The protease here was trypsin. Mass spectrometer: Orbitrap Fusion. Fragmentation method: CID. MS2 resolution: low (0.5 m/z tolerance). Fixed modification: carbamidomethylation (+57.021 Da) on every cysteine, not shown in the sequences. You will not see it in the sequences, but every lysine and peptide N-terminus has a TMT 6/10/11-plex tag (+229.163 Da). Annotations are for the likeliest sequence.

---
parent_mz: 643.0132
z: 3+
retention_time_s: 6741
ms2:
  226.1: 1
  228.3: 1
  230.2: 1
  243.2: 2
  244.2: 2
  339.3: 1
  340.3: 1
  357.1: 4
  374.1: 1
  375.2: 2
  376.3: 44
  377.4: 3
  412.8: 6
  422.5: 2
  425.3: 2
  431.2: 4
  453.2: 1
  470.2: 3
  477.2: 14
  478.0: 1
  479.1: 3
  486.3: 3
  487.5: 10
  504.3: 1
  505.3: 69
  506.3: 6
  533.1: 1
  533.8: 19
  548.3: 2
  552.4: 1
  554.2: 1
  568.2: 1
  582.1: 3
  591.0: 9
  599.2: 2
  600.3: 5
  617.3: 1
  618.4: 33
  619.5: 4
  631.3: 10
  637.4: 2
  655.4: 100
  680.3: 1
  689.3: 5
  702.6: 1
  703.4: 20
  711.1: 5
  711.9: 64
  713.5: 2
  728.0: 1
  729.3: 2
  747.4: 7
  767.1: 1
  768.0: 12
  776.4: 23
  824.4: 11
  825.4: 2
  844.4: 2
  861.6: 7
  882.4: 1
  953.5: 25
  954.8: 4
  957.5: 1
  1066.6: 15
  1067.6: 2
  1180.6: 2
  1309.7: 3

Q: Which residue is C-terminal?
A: K, lysine.

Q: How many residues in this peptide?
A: 12 residues in total.

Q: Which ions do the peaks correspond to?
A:
376.3  y1
505.3  y2
618.4  y3
747.4  y4
861.6  y5
431.2  y5(2+)
487.5  y6(2+)
824.4  b5
953.5  b6
477.2  b6(2+)
1066.6  b7
533.8  b7(2+)
1180.6  b8
591.0  b8(2+)
1309.7  b9
655.4  b9(2+)
711.9  b10(2+)
776.4  b11(2+)
729.3  y4-H2O
844.4  y5-NH3
377.4  y1 13C
506.3  y2 13C
619.5  y3 13C
825.4  b5 13C
1067.6  b7 13C

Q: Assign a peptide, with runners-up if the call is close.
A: SACYLELNELEK 99%